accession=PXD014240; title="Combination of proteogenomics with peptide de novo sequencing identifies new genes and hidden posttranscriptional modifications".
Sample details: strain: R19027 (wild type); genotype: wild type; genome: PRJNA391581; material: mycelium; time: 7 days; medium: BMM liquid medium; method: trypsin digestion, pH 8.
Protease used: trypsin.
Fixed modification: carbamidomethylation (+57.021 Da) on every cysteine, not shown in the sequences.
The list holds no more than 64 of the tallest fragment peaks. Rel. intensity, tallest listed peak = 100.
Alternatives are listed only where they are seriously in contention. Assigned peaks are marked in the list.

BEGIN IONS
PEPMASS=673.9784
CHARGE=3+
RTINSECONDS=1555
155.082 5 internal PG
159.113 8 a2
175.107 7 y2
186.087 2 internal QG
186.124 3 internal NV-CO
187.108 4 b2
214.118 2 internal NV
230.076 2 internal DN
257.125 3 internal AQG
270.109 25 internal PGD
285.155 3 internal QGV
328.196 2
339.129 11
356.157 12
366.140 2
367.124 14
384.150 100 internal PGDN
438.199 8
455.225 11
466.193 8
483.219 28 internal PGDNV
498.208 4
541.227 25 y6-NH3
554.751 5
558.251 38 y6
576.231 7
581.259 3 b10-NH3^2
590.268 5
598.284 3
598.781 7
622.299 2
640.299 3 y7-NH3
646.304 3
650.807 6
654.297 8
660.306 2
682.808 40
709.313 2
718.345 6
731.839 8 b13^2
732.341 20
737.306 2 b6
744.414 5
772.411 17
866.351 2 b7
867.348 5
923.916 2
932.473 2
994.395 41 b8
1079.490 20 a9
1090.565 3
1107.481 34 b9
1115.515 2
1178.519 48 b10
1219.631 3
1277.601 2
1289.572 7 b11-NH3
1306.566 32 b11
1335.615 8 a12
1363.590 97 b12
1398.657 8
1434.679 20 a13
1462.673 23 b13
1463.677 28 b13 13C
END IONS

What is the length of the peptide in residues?
19 amino acid residues.

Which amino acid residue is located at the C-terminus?
It is glycine (G).

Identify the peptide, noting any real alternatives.
SVEM[+15.9949]HHEQLAQGVPGDNVG
Reliability: 0.95